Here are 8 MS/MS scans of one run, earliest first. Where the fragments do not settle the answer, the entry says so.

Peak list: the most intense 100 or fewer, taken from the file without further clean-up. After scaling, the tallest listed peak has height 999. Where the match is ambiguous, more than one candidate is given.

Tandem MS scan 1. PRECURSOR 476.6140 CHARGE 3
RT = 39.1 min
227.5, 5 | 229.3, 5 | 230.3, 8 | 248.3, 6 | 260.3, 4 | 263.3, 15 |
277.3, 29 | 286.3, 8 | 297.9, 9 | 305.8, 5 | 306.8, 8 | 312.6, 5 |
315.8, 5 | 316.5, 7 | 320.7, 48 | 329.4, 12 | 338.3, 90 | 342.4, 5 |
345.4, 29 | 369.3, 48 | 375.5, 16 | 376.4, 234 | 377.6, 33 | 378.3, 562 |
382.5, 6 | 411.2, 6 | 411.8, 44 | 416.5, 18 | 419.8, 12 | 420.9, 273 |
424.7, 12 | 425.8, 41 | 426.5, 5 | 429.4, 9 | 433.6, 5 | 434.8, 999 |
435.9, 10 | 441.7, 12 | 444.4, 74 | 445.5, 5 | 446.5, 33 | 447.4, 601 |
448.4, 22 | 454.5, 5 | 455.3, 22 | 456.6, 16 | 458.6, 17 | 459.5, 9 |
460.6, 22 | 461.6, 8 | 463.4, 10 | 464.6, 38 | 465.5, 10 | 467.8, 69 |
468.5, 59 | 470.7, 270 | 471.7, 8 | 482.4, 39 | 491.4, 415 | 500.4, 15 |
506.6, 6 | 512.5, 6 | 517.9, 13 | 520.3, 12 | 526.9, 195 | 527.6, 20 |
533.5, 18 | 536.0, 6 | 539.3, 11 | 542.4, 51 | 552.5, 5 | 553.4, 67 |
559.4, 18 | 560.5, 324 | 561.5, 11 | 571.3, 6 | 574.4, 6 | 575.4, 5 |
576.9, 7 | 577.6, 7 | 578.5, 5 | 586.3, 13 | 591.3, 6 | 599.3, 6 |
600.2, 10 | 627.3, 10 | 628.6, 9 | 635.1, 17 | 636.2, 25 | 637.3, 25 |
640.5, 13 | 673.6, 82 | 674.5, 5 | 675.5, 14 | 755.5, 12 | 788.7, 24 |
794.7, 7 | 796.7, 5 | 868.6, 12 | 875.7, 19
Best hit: [TMT6plex]-DAHSN[Deamidated]LLAK[TMT6plex] (0.99)
Calculated mass: 1426.8186 Da
Explained intensity: 74%
Taxon: Mus musculus
Matched peaks:
277.3	b3 2+
320.7	b4 2+
338.3	y7 3+
345.4	b1
369.3	b5-H2O 2+
376.4	y1
378.3	b5 2+
434.8	b6 2+
447.4	y2
448.4	y2 isotope
470.7	prec-H2O 3+
482.4	b7-H2O 2+
491.4	b7 2+
526.9	b8 2+
553.4	b3
560.5	y3
561.5	y3 isotope
673.6	y4
674.5	y4 isotope
788.7	y5

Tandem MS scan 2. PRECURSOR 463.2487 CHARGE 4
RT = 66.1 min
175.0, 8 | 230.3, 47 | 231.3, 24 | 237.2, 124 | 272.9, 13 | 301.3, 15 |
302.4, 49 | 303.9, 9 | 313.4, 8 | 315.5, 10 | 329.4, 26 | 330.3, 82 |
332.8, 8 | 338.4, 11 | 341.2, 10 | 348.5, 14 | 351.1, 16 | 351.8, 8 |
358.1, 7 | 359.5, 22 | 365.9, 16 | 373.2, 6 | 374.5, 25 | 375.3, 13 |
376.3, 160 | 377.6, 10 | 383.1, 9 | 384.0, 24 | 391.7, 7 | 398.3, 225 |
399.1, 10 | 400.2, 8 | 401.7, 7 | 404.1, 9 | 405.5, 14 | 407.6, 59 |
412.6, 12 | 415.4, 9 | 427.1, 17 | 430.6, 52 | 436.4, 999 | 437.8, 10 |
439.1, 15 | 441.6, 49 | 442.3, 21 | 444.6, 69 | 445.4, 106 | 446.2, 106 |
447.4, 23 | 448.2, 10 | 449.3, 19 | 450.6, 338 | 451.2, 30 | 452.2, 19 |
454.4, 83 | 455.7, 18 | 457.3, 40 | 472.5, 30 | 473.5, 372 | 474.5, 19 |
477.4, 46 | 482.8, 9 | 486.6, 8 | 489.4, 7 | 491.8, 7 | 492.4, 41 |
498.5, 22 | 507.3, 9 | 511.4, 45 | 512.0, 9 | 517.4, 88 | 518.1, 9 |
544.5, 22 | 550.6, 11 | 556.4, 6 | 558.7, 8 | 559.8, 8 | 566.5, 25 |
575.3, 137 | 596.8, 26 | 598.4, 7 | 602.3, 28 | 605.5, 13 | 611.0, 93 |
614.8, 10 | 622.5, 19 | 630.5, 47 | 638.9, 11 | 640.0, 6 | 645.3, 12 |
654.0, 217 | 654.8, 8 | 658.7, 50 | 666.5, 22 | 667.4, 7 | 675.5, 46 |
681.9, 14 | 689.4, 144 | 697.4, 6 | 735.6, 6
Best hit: [TMT6plex]-SEALAGAPLDNAPK[TMT6plex], carrying a calcium ion in place of two protons (+37.947 Da) at an undetermined site (0.90)
Taxon: Mus musculus
Matched peaks:
237.2	y2 2+
376.3	y1
446.2	b2
473.5	y2
474.5	y2 isotope
517.4	b3
544.5	y3
575.3	y9 2+
611.0	y10 2+
630.5	b4
654.0	b11 2+
689.4	b12 2+

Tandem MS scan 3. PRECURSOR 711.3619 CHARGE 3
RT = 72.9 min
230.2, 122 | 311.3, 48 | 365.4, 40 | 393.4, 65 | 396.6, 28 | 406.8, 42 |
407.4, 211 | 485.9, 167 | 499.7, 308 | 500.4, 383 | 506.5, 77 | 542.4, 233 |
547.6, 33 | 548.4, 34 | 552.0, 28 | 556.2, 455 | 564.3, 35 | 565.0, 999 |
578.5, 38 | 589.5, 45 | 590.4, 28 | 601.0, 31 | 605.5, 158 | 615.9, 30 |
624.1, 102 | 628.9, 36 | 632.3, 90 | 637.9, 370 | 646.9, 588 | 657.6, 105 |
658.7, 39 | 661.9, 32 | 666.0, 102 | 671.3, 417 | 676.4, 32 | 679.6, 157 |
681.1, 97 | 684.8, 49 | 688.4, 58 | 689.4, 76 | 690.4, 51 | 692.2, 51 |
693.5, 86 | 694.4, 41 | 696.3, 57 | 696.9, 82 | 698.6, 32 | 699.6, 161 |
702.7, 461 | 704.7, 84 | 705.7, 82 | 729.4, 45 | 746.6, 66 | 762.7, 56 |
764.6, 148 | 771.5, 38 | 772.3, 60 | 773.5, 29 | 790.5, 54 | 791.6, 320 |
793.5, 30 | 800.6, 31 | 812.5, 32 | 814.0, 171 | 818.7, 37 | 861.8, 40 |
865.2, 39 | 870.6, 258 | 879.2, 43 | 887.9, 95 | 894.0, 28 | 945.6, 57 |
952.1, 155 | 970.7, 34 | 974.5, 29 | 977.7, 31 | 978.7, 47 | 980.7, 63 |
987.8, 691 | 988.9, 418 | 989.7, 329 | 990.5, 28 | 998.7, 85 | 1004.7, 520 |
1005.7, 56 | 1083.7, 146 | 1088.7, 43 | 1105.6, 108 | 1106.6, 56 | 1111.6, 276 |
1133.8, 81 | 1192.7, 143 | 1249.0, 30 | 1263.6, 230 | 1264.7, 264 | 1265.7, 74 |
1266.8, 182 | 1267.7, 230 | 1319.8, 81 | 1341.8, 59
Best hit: [TMT6plex]-YLVVNADEGEPGTC[Carbamidomethyl]K[TMT6plex] with a sodium ion in place of a proton (+21.982 Da) (unlocalised) (0.90)
Taxon: Mus musculus
Matched peaks:
365.4	a1
393.4	b1
500.4	y7 2+
506.5	b2
565.0	y8 2+
605.5	b3
671.3	b10 2+
704.7	b4
764.6	y12 2+
791.6	y5
800.6	b5-H2O
814.0	y13 2+
818.7	b5
870.6	y14 2+
879.2	b14 2+
1004.7	b7
1005.7	b7 isotope
1111.6	y8-NH3
1133.8	b8
1341.8	b10

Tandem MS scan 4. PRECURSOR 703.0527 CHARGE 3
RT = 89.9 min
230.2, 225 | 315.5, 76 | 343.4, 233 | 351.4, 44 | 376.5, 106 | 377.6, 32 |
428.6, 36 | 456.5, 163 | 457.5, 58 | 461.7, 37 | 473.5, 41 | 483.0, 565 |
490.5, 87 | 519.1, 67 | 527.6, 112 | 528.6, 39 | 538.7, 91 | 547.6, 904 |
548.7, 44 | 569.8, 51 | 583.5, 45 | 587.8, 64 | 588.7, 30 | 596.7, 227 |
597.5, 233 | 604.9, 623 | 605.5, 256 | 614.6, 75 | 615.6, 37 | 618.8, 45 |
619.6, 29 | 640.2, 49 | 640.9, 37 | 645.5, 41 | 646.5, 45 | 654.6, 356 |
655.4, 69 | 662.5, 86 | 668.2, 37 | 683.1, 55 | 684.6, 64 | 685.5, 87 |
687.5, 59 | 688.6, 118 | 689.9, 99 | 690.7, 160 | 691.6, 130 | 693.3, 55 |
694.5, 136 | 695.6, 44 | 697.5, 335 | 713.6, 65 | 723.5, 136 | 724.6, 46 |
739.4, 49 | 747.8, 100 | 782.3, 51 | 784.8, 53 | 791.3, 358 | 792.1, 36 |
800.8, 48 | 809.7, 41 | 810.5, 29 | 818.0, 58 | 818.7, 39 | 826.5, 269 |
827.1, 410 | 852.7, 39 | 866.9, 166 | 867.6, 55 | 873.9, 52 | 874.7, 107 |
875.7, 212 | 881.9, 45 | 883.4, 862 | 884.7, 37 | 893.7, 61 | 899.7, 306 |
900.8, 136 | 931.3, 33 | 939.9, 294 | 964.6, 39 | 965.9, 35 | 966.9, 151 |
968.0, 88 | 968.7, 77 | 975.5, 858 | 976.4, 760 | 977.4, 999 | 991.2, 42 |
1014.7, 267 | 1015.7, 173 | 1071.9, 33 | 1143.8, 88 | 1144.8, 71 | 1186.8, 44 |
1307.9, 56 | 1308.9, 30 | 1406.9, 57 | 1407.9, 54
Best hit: not identified

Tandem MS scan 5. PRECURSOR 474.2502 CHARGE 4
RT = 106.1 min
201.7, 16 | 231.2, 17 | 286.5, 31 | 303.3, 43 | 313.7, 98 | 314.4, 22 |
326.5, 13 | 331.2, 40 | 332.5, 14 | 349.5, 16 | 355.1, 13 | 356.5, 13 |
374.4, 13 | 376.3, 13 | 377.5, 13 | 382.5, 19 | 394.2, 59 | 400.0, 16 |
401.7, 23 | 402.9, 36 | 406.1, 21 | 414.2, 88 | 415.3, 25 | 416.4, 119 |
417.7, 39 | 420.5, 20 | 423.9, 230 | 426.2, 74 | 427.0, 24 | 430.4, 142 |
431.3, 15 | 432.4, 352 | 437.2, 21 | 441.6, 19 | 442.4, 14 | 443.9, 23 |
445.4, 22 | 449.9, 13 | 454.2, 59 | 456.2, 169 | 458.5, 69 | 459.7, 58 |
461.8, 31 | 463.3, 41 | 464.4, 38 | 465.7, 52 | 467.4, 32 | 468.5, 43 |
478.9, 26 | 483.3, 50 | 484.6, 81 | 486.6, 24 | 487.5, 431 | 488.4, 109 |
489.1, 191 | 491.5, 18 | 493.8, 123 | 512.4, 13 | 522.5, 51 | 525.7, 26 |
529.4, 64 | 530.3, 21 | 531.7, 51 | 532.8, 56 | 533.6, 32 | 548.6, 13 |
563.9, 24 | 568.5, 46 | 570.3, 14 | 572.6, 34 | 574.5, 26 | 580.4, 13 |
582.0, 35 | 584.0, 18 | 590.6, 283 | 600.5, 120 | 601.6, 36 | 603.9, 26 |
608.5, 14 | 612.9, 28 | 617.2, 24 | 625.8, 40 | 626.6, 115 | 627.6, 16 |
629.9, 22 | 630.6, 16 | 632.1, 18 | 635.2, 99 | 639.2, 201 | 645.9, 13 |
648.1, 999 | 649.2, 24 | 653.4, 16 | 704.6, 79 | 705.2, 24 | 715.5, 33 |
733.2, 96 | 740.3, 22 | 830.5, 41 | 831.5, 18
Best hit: [TMT6plex]-TVGIDDLTGEPLIQR, carrying a calcium ion in place of two protons (+37.947 Da) at an undetermined site (0.90)
Taxon: Mus musculus
Matched peaks:
416.4	y3
430.4	b2
431.3	b2 isotope
487.5	b3
488.4	b3 isotope
529.4	y4
530.3	y4 isotope
590.6	y10 2+
600.5	b4
601.6	b4 isotope
626.6	y5
627.6	y5 isotope
635.2	b10 2+
639.2	y11-H2O 2+
648.1	y11 2+
715.5	b5
733.2	y13 2+
830.5	b6
831.5	b6 isotope

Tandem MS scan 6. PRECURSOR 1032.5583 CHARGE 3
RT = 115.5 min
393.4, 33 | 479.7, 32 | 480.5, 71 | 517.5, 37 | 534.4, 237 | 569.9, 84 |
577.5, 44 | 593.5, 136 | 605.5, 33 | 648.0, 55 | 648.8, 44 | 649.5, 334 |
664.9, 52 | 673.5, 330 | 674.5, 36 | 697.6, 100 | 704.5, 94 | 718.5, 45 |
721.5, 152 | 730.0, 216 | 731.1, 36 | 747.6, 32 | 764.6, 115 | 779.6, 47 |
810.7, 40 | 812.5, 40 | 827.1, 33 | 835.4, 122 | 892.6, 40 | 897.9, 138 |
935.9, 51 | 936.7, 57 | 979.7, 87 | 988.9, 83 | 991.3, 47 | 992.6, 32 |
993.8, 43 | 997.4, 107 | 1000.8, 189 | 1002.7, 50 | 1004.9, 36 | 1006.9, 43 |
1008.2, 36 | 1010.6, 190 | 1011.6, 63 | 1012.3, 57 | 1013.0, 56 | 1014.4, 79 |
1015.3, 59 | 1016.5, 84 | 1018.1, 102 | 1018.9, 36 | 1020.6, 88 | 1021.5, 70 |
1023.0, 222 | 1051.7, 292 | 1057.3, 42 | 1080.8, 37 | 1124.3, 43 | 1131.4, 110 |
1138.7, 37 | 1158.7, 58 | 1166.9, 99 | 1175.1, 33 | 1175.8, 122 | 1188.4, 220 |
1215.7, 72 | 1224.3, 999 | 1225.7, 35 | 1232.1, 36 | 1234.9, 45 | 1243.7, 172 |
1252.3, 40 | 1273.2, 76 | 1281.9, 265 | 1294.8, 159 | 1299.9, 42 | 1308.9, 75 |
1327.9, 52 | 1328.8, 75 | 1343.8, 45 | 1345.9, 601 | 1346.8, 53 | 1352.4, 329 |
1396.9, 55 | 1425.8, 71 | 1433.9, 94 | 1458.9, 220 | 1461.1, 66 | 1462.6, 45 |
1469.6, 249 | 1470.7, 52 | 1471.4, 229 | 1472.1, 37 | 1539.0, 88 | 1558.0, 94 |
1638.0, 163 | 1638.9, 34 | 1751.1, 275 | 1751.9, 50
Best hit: [TMT6plex]-YSIQNTDSSSLLVIPQVTRN[Deamidated]DTGK[TMT6plex] (0.98)
Calculated mass: 3094.6552 Da
Explained intensity: 63%
Taxon: Mus musculus
Matched peaks:
393.4	b1
517.5	y3-NH3
534.4	y3
569.9	b8 2+
593.5	b3
649.5	y4
673.5	y10 2+
704.5	b4-NH3
721.5	b4
730.0	y11 2+
764.6	y5
779.6	y12 2+
835.4	b5 or y21 3+
892.6	y14 2+
979.7	y16 2+ or b16-H2O 2+
988.9	b16 2+
1023.0	y17 2+
1051.7	b7
1080.8	y18 2+
1131.4	y19 2+
1138.7	b8
1166.9	b19 2+
1188.4	y20 2+
1224.3	b20 2+
1225.7	b9
1252.3	y21 2+
1281.9	b21 2+
1294.8	b10-H2O
1308.9	y22 2+
1327.9	y10-H2O
1328.8	y10-NH3
1345.9	y10
1346.8	y10 isotope
1352.4	y23 2+
1425.8	b11
1458.9	y11
1539.0	b12
1558.0	y12
1638.0	b13
1638.9	b13 isotope
1751.1	b14
1751.9	b14 isotope

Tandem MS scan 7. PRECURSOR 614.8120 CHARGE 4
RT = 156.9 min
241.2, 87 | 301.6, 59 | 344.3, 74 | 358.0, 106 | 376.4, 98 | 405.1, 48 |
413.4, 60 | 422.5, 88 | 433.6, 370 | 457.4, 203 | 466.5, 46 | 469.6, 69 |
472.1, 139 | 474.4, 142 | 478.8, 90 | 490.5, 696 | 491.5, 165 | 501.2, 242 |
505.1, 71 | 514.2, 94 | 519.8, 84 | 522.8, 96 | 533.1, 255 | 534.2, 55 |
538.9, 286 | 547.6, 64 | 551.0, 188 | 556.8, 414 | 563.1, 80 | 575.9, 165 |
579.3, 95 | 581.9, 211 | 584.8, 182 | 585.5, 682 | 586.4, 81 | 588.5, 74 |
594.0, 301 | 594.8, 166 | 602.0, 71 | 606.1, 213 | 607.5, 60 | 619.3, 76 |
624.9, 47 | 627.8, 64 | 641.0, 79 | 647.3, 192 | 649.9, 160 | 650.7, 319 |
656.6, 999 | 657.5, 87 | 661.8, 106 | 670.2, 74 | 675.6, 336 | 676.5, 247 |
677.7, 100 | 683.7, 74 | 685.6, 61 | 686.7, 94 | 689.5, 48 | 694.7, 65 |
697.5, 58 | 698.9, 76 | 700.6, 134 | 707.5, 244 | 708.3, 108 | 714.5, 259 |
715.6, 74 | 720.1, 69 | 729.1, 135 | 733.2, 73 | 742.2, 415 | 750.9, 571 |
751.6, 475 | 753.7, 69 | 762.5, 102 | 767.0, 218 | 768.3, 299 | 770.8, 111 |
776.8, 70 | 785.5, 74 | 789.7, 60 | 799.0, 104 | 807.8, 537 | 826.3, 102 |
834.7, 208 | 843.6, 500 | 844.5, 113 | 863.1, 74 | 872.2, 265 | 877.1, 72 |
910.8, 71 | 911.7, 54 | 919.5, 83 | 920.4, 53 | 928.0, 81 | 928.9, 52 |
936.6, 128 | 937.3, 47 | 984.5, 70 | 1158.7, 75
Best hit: [TMT6plex]-NLQEEISDLTEQLGEGGK[TMT6plex], carrying a calcium ion in place of two protons (+37.947 Da) at an undetermined site (0.90)
Taxon: Mus musculus
Matched peaks:
344.3	b1
376.4	y1
433.6	y2
457.4	b2
490.5	y3
491.5	y3 isotope
585.5	b3
586.4	b3 isotope
649.9	y10 2+
676.5	y5
697.5	b4-NH3
707.5	y11 2+
714.5	b4
715.6	b4 isotope
750.9	y12 2+
770.8	b11 2+
789.7	y6
807.8	y13 2+
834.7	b12 2+
843.6	b5
844.5	b5 isotope
872.2	y14 2+
919.5	b14 2+
936.6	y15 2+
1158.7	b8

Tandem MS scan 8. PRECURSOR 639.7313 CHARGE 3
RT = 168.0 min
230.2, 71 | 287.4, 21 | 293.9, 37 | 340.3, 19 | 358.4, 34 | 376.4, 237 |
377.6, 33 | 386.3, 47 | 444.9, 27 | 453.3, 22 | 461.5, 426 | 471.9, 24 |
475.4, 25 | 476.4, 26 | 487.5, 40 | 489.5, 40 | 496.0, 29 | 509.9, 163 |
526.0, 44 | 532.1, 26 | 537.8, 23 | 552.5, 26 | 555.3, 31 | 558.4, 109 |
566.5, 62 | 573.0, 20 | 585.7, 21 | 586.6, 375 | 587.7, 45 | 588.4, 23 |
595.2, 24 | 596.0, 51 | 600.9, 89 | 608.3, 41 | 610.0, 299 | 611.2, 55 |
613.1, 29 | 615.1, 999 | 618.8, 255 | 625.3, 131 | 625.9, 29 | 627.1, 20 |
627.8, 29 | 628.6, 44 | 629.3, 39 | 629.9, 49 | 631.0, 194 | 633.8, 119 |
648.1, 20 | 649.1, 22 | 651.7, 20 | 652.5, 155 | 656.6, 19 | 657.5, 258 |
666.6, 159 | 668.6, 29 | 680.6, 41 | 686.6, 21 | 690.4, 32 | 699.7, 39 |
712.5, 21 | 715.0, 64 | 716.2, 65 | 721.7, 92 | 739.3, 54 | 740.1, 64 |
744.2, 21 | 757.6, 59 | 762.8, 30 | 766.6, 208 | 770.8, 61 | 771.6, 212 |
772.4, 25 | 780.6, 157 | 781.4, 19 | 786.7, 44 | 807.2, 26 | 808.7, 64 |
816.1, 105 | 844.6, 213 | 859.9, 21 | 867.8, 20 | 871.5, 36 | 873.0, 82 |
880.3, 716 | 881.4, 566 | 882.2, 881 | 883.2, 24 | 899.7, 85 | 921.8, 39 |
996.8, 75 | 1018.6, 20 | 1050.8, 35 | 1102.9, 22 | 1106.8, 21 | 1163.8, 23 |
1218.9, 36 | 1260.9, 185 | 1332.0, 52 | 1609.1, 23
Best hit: [TMT6plex]-GVTAVPLEISLPLK[TMT6plex] with a sodium ion in place of a proton (+21.982 Da); the site is not settled (0.90)
Taxon: Mus musculus
Matched peaks:
287.4	b1
376.4	y1
377.6	y1 isotope
386.3	b2
487.5	b3
489.5	y2
509.9	b8 2+
526.0	y7 2+
558.4	b4
566.5	b9 2+
586.6	y3
587.7	y3 isotope
600.9	b10-H2O 2+
610.0	b10 2+
631.0	y9 2+
633.8	prec-H2O 3+
657.5	b5
666.6	b11 2+
680.6	y10 2+
699.7	y4
715.0	b12 2+
716.2	y11 2+
766.6	y12 2+
771.6	b13 2+
786.7	y5
816.1	y13 2+
867.8	b7
899.7	y6
1018.6	b8
1050.8	y7
1163.8	y8
1218.9	b10
1260.9	y9
1332.0	b11

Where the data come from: The sample is from Mus musculus. Recorded for this sample: strain: Diversity Outbred; material: heart; mixed in run: 10 mice of ages 6, 12 and 18 months, both sexes. Peptides were produced with trypsin as the protease. Which instrument and fragmentation? Orbitrap Fusion and CID. Expect fragment mass errors of up to 0.5 m/z.